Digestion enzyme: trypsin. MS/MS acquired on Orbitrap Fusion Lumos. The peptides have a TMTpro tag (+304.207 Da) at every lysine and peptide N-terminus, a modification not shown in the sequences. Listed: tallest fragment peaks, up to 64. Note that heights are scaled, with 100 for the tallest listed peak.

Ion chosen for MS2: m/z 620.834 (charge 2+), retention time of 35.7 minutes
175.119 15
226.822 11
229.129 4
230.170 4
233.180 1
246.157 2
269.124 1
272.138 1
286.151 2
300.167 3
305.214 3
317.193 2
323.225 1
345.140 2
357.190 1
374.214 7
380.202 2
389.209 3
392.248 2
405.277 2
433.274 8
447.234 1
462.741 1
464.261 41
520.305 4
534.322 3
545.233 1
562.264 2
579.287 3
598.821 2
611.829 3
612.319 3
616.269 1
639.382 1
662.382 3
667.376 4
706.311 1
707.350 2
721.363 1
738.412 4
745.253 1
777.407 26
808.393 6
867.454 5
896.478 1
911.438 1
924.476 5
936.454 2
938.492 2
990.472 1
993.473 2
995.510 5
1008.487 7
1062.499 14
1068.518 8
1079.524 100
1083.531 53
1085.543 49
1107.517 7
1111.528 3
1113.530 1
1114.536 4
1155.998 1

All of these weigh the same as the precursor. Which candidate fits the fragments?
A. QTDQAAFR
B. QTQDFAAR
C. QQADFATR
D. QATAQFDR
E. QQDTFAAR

Answer: B

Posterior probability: 99%
Peaks accounted for: 175.119 -> y1, 246.157 -> y2, 317.193 -> y3, 464.261 -> y4, 579.287 -> y5, 707.350 -> y6, 808.393 -> y7, 433.274 -> b1, 534.322 -> b2, 662.382 -> b3, 777.407 -> b4, 924.476 -> b5, 995.510 -> b6, 229.129 -> y2-NH3, 300.167 -> y3-NH3, 447.234 -> y4-NH3, 562.264 -> y5-NH3, 405.277 -> a1, 896.478 -> a5, 611.829 -> prec-H2O 2+, 612.319 -> prec-NH3 2+, 345.140 -> internal-TQD, 305.214 -> cleaved tag